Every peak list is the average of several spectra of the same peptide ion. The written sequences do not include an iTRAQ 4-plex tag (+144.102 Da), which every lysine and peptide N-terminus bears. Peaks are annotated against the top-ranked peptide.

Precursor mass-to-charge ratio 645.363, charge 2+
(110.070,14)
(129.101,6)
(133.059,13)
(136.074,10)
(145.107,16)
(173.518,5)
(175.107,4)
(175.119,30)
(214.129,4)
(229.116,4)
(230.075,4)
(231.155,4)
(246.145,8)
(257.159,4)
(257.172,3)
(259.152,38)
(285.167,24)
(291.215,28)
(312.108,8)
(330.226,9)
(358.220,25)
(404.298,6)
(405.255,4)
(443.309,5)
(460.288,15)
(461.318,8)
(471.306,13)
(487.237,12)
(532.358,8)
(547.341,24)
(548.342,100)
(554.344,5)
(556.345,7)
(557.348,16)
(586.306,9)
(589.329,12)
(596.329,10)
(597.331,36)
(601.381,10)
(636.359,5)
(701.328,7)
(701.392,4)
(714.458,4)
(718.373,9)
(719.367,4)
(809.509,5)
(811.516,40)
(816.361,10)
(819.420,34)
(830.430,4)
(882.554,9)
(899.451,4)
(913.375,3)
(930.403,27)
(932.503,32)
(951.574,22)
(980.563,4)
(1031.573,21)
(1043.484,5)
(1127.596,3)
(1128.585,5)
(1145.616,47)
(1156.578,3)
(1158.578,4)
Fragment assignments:
y1 +R	175.12
y4 +SVV	460.29
y5 +E	589.33
y6 +E	718.37
y7 +T	819.42
y8 +L	932.50
y9 +V	1031.57
b1 +N	259.15
b2 +V	358.22
b3 +L	471.31
b5 +TE	701.39
b6 +E	830.43
y2-NH3	257.16
b4-H2O	554.34
b7-H2O	899.45
a1	231.16
a2	330.23
a3	443.31
p-H2O 2+	636.36
cleaved tag	145.11
y6 isotope	719.37
What it could be:
#1 NVLTEESVVR | confident
Modifications: only the fixed ones
Elemental formula: C52[13C]3H96N15[15N]O19
Residues the ladder does not order: S7-V9

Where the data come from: Origin (species): Plasmodium falciparum. Ion dissociation was performed by HCD.